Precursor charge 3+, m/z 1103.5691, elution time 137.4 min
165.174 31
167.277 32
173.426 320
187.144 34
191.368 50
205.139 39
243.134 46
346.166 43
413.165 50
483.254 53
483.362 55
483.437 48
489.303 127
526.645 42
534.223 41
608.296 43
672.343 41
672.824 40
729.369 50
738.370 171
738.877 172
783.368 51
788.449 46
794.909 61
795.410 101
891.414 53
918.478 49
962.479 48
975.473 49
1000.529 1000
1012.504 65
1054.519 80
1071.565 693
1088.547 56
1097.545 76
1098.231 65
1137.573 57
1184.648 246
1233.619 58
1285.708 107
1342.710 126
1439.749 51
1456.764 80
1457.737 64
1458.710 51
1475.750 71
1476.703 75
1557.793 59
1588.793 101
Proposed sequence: VGQQTDFDKLTLEIYTNGTLAPDEAVSLAAK
Certainty: 90%
PTMs: none
Elemental formula: C146H234N36O51
Calculated monoisotopic mass: 3307.6824 Da
Error: +0.9 ppm
Explained intensity: 74%
Precursor neutral mass: 3307.685 Da
Annotation: internal LE 243.134, internal APDE 413.165, y5 489.303, b11-H2O++ 608.296, b13-H2O++ 729.369, b13++ 738.370, b13++ isotope 738.877, y8 788.449, b14++ 794.909, b14++ isotope 795.410, b17-NH3++ 975.473, y10 1000.529, b18++ 1012.504, b19-NH3++ 1054.519, y11 1071.565, precursor-H2O+++ 1097.545, y12 1184.648, b11 1233.619, y13 1285.708, y14 1342.710, y15-NH3 1439.749, y15 1456.764, b13-H2O 1457.737, b13-NH3 1458.710, b13 1475.750, y16 1557.793, b14 1588.793

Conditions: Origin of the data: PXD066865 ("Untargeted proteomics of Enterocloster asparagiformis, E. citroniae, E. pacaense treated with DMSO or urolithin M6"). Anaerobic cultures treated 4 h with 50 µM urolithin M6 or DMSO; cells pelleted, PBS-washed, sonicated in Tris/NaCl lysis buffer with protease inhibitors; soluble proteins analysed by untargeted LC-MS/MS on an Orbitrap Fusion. Sample details: material: cell lysate; treatment: vehicle (DMSO); time: 4 h. Digestion was done with trypsin. Note that the instrument was Orbitrap Fusion.